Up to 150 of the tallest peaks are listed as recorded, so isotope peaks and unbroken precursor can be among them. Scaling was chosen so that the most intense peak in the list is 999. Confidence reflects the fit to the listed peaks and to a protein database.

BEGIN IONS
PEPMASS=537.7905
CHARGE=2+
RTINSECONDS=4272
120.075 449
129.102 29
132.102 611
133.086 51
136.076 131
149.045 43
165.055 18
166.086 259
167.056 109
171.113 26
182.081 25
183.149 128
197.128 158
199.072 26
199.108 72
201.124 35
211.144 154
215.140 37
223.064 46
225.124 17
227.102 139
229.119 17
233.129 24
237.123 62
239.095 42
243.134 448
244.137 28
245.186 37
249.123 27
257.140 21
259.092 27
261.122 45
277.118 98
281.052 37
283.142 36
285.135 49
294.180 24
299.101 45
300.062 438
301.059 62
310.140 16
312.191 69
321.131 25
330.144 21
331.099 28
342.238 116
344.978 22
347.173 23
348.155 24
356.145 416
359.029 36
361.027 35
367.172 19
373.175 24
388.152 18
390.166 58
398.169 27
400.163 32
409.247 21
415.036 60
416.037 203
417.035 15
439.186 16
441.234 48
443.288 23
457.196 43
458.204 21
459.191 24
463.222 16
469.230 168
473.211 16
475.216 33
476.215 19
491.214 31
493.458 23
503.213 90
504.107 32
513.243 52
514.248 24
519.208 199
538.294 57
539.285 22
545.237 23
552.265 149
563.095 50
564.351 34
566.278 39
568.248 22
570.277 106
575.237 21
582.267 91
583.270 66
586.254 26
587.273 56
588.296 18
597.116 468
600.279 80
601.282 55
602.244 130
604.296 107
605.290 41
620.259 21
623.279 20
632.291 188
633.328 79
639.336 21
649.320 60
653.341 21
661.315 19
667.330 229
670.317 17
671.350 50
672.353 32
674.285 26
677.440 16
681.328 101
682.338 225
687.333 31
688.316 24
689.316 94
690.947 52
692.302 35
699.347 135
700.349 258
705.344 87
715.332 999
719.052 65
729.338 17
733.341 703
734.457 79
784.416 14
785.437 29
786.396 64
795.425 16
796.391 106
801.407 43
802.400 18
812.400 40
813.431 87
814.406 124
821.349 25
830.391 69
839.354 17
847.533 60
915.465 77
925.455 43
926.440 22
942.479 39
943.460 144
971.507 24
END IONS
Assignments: y1 = 132.102 | y2 = 245.186 | y3 = 342.238 | y4 = 443.288 | b2 = 261.122 | b3 = 390.166 | b4 = 519.208 | b5 = 632.291 | b6 = 733.341 | b7 = 830.391 | b6-H2O = 715.332 | a2 = 233.129 | a4 = 491.214 | a5 = 604.296 | a6 = 705.344 | a7 = 802.400 | internal-ITP-H2O = 294.180 | internal-ITP = 312.191 | internal-PEE = 356.145 | internal-EITP = 441.234 | internal-PEEI = 469.230 | internal-PEEIT = 570.277 | internal-PEEITP = 667.330 | immonium Y = 136.076
Peptide call: YPEEITPLL 99%
PTMs: none; Chemical formula: C51H79N9O16; Calculated mass: 1073.5645 Da; Mass error: +1.8 ppm; Bonds covered: 7 of 8; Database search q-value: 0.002; Neutral mass: 1073.566 Da; Order not fixed by the main ion series: Y1-P2

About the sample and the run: The origin of the sample is Homo sapiens. Sample conditions: strain: C1R.B*35:01; material: B-lymphoblastoid cells; genotype: transfected with HLA-B*35:01; treatment: uninfected; extract: HLA class I peptides immunopurified with W6/32 antibody; fraction: pool 9. The peptides were measured without protease digestion. The instrument used was Q Exactive.